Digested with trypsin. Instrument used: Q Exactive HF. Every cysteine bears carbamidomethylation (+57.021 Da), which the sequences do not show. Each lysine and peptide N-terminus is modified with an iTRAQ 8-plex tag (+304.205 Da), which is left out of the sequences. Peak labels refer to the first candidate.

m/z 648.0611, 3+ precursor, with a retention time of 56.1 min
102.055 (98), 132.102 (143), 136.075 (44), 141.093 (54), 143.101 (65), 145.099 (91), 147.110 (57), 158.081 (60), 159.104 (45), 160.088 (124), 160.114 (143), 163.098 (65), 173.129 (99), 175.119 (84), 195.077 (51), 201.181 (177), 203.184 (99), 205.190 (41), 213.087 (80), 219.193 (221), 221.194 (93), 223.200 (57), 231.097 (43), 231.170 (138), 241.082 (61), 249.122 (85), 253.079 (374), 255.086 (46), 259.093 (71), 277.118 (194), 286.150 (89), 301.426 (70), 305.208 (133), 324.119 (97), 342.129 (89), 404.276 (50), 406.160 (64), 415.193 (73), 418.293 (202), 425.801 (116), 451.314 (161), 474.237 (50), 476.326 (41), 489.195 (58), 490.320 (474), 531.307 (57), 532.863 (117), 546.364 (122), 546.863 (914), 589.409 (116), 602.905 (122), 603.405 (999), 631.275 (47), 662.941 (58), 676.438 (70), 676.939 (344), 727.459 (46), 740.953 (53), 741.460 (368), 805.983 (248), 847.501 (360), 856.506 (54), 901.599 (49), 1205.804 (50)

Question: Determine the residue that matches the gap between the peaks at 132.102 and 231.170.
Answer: Observed 99.068, residue mass 99.068, matched to valine (V).

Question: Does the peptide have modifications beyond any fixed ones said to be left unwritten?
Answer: Negative.

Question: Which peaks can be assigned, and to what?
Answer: 132.102 y1 +L; 231.170 y2 +V; 418.293 b1 +L; 425.801 b2(2+) +K; 490.320 b3(2+) +E; 546.863 b4(2+) +L; 1205.804 b5 +I; 603.405 b5(2+); 676.939 b6(2+) +F; 741.460 b7(2+) +E; 805.983 b8(2+) +E; 856.506 b9(2+) +T; 847.501 b9-18(2+); 213.087 internal-ET-18; 231.097 internal-ET; 241.082 internal-EE-18; 249.122 internal-FE-28; 259.093 internal-EE; 277.118 internal-FE; 406.160 internal-FEE; 102.055 imm(E)

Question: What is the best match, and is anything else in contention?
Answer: LKELIFEETVL
How sure: almost certain

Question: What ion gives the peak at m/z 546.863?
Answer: That peak, m/z 546.863, is b4(2+): the first 4 residues (LKEL), charge 2+.

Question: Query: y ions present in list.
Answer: y1 and y2.

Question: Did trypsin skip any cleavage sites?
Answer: Yes; the enzyme missed 1, after K2.